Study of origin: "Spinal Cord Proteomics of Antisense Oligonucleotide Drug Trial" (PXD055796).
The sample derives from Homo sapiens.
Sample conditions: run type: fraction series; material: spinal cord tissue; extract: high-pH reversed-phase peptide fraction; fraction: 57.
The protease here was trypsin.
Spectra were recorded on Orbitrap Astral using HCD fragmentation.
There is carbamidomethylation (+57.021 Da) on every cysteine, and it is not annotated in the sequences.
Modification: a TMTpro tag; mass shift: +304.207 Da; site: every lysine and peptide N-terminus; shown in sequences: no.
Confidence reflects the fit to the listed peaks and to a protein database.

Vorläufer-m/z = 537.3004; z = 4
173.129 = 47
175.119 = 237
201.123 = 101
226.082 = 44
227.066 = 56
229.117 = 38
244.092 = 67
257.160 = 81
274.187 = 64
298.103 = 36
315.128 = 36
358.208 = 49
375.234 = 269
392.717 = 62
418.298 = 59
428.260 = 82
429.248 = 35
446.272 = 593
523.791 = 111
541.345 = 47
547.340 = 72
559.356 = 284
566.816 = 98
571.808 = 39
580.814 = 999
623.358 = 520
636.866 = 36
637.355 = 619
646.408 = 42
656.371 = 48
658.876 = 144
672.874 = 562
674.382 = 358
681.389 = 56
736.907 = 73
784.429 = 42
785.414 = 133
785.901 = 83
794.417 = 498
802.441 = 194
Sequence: LEVERDNLAQDLATVR, 0.99
Chemical formula: C85[13C]7H157N25[15N]2O31
Backbone bonds with an ion: 13 of 15
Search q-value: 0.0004
From protein: Glial fibrillary acidic protein (GFAP, P14136)
Protein positions: 137-152
Taxon: Homo sapiens
Observed mass: 2145.172 Da
Interpreted peaks:
int TV-CO 173.129
y1+ 175.119
int TV 201.123
int EV 229.117
int QD 244.092
y2-NH3+ 257.160
y2+ 274.187
int AQD 315.128
y3-NH3+ 358.208
y3+ 375.234
y7-H2O++ 392.717
b1+ 418.298
y4-H2O+ 428.260
y4-NH3+ 429.248
y4+ 446.272
b6++ 523.791
y5-H2O+ 541.345
b2+ 547.340
y5+ 559.356
b7-H2O++ 571.808
b7++ 580.814
b8++ 637.355
b3+ 646.408
y6-H2O+ 656.371
b9++ 672.874
y6+ 674.382
b10++ 736.907
y7-H2O+ 784.429
y7-NH3+ 785.414
b11-NH3++ 785.901
b11++ 794.417
y7+ 802.441